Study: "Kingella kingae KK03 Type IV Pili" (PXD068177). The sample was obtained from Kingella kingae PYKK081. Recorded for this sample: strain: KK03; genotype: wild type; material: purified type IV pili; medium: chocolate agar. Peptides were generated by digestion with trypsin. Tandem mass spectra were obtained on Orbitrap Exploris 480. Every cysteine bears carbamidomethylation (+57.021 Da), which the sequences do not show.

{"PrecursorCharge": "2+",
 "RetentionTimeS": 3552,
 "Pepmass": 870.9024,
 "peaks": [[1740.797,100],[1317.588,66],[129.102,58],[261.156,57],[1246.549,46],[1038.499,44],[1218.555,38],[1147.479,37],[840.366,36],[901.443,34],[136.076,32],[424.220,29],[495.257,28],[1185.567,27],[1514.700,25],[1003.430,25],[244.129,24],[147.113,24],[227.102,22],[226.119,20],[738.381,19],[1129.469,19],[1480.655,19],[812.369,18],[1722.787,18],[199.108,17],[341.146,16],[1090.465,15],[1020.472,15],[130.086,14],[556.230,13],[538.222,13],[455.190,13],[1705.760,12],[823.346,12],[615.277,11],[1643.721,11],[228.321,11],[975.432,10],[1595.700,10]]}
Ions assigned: {"1740.797": "p", "1317.588": "b_12", "129.102": "y_1-H2O", "261.156": "y_2", "1246.549": "b_11", "1038.499": "y_9", "1218.555": "a_11", "1147.479": "b_10", "840.366": "b_7", "901.443": "y_8", "136.076": "immonium Y", "424.220": "y_3", "495.257": "y_4", "1185.567": "y_10", "1514.700": "y_13", "1003.430": "b_8", "244.129": "y_2-NH3", "147.113": "y_1", "227.102": "b_2", "738.381": "y_7", "1129.469": "b_10-H2O", "1480.655": "b_13", "812.369": "a_7", "199.108": "a_2", "341.146": "b_3", "1090.465": "b_9", "130.086": "y_1-NH3", "556.230": "b_5", "538.222": "b_5-H2O", "455.190": "b_4", "823.346": "b_7-NH3", "975.432": "a_8"}
Match: PENNTFHYSGVAYNK
Match probability: 99%
Intensity explained: 90% | From protein: Factor H binding protein-like C-terminal domain-containing protein (NCTC10529_01327, A0AAX2J5H2) | Residues: 222-236 | Specificity: one end was not made by the enzyme | Order not shown by the fragments: P1-E2